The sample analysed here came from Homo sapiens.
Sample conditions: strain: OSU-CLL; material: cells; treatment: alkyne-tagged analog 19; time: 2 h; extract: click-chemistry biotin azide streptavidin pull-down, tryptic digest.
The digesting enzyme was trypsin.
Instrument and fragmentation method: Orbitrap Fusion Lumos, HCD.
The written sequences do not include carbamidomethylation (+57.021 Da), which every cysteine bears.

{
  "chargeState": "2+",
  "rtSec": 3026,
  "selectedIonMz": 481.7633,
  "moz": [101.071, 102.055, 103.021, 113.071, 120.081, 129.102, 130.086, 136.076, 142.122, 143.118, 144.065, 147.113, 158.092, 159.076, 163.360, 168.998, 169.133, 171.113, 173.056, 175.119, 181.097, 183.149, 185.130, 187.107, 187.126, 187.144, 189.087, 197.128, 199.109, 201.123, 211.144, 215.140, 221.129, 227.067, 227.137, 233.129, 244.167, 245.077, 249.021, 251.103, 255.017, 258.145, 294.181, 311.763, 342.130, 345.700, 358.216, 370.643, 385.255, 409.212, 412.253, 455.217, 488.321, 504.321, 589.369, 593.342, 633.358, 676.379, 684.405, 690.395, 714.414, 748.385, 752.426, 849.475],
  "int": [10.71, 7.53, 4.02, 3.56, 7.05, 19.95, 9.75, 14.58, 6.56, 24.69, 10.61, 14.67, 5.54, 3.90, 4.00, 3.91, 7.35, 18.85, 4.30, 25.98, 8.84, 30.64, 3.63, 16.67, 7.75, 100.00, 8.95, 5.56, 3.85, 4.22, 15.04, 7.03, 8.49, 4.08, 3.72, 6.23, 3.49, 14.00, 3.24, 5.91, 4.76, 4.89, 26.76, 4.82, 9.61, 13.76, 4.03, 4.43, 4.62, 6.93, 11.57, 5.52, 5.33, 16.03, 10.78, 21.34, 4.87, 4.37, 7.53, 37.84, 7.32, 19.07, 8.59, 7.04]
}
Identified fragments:
187.14  a2
294.18  y2
129.10  y1-H2O
748.39  y6
504.32  y4
147.11  y1
130.09  y1-NH3
342.13  int. DEP
102.06  immonium E
120.08  immonium F
215.14  b2
197.13  b2-H2O
455.22  int. IDEP
633.36  y5
Hits:
* TIDEPIFK - near certain
Calculated mass: 961.5120 Da | Precursor error: -0.0 ppm | Cleavages seen: 5 of 7 | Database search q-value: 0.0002 | Source protein: Pseudouridylate synthase PUS7L (PUS7L, Q9H0K6) | Residues: 49-56 | Taxon: Homo sapiens | Measured neutral mass: 961.512 Da